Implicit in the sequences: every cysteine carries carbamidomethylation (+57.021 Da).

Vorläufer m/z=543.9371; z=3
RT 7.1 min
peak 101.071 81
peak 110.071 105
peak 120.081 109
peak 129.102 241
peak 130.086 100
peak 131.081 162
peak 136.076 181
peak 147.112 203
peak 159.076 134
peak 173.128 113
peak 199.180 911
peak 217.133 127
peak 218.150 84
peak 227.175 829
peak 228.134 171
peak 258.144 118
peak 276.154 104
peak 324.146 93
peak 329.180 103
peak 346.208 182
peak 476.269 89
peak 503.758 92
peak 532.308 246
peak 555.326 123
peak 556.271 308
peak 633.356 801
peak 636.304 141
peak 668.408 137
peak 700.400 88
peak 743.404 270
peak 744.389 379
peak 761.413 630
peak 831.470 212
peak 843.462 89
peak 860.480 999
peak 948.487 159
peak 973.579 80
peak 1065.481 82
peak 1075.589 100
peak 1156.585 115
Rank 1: ASSLDAHEETISIEK
How sure: firm, 99%
PTMs: none; Molecular formula: C68H112N18O28; Calculated mass: 1628.7893 Da; Precursor mass error: +0.1 ppm; Share of listed intensity explained: 18%; Measured neutral mass: 1628.789 Da; Order not fixed by the main ion series: A1-S2, S3-L4, A6-H7, E8-I11, S12-I13
Explained peaks:
peak 101.071 81 = ?
peak 110.071 105 = imm(H)
peak 120.081 109 = ?
peak 129.102 241 = y1-H2O
peak 130.086 100 = y1-NH3
peak 131.081 162 = a2
peak 136.076 181 = ?
peak 147.112 203 = y1
peak 159.076 134 = b2
peak 173.128 113 = ?
peak 199.180 911 = ?
peak 217.133 127 = ?
peak 218.150 84 = ?
peak 227.175 829 = ?
peak 228.134 171 = ?
peak 258.144 118 = y2-H2O
peak 276.154 104 = y2
peak 324.146 93 = ?
peak 329.180 103 = ?
peak 346.208 182 = ?
peak 476.269 89 = y4
peak 503.758 92 = ?
peak 532.308 246 = ?
peak 555.326 123 = ?
peak 556.271 308 = ?
peak 633.356 801 = ?
peak 636.304 141 = y11 2+
peak 668.408 137 = ?
peak 700.400 88 = ?
peak 743.404 270 = ?
peak 744.389 379 = ?
peak 761.413 630 = ?
peak 831.470 212 = ?
peak 843.462 89 = ?
peak 860.480 999 = ?
peak 948.487 159 = y8
peak 973.579 80 = ?
peak 1065.481 82 = ?
peak 1075.589 100 = ?
peak 1156.585 115 = y10

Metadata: Proteins were digested with trypsin. Mass spectrometer: Orbitrap Fusion Lumos.